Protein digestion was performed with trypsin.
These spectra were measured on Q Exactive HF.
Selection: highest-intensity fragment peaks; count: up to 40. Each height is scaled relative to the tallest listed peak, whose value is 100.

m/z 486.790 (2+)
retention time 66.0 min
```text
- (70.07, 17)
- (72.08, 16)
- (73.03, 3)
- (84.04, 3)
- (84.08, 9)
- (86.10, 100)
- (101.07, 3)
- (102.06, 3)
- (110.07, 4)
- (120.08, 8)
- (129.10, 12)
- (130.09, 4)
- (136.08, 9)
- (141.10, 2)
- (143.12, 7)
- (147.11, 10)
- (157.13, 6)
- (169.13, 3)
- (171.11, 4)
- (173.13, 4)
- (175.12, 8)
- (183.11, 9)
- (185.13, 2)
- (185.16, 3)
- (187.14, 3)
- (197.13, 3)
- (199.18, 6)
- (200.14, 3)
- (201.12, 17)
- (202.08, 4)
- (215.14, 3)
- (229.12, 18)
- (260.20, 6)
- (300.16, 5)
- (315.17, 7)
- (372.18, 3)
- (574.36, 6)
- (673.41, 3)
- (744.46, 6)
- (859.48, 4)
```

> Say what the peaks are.
L/I immonium at 86.10 | b2 at 229.12 | a2 at 201.12 | V immonium at 72.08 | y1-H2O at 129.10 | y1 at 147.11 | K-NH3 immonium at 84.08 | internal-AV-CO at 143.12 | internal-SNI at 315.17 | y2 at 260.20 | y5 at 574.36 | y7 at 744.46 | b3 at 300.16 | y1-NH3 at 130.09 | internal-AV at 171.11 | internal-SN at 202.08 | y8 at 859.48 | internal-AVSN at 372.18

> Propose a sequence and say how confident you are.
LDAVSNIIK
Estimated probability: 0.99

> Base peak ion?
The signal at m/z 86.10 corresponds to L/I immonium, namely the immonium ion of leucine or isoleucine.

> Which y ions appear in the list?
y1, y2, y5, y7 and y8.